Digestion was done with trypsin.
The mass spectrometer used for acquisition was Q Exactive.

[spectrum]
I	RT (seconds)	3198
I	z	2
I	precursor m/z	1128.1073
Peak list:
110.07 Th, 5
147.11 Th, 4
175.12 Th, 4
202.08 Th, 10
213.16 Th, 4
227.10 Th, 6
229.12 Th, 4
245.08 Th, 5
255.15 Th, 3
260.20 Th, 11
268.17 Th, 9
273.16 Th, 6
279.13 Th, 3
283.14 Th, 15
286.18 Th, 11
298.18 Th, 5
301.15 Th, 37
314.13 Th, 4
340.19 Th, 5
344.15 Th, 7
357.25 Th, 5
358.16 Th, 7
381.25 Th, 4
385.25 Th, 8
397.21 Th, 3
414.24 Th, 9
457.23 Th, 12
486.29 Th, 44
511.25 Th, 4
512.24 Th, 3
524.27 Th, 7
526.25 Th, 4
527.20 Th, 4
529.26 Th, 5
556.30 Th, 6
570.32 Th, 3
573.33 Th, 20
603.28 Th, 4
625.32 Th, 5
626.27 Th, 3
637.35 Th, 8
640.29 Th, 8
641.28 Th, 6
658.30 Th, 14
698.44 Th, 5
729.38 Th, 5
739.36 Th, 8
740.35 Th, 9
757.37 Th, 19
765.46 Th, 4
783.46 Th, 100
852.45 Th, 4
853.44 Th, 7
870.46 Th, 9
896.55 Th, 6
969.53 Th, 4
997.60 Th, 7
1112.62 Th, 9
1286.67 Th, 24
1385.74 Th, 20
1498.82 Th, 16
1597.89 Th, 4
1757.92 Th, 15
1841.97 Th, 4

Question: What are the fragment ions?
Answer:
| m/z | ion |
|---|---|
| 783.46 | y7 |
| 486.29 | y4 |
| 301.15 | b3 |
| 1286.67 | y11 |
| 1385.74 | y12 |
| 573.33 | y5 |
| 757.37 | b7 |
| 1498.82 | y13 |
| 283.14 | b3-H2O |
| 658.30 | b6 |
| 457.23 | internal VIDE |
| 260.20 | y2 |
| 202.08 | b2 |
| 740.35 | b7-NH3 |
| 1112.62 | y10 |
| 870.46 | b8 |
| 414.24 | b4 |
| 640.29 | b6-H2O |
| 637.35 | internal PLSPEI |
| 739.36 | b7-H2O |
| 344.15 | internal DEV |
| 524.27 | internal PLSPE |
| 997.60 | y9 |
| 853.44 | b8-NH3 |
| 358.16 | internal IDE |
| 641.28 | b6-NH3 |
| 896.55 | y8 |
| 556.30 | y5-NH3 |
| 227.10 | internal PE |
| 273.16 | a3 |
| 340.19 | internal PEI |
| 245.08 | internal DE |
| 729.38 | a7 |
| 298.18 | internal PLS |
| 529.26 | b5 |
| 314.13 | internal SPE |
| 229.12 | internal ID |
| 511.25 | b5-H2O |
| 213.16 | internal VI |
| 1597.89 | y14 |
| 765.46 | y7-H2O |
| 147.11 | y1 |
| 969.53 | b9 |
| 852.45 | b8-H2O |
| 1841.97 | y16 |
| 512.24 | b5-NH3 |
| 397.21 | b4-NH3 |

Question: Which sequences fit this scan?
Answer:
1) NSVIDEVIVC[+71.0371]DTIPLSPEIK | 90%

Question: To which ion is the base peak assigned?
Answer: At m/z 783.46 the ion is y7, which denotes the last 7 residues (PLSPEIK), charge 1+.

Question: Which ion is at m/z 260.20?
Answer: The annotation at m/z 260.20 is y2, which stands for the last 2 residues (IK), charge 1+.

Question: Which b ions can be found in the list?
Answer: b2, b3, b4, b5, b6, b7, b8 and b9.

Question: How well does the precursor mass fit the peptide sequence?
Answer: By calculation the m/z is 1128.0956, which means an error of +10.4 ppm.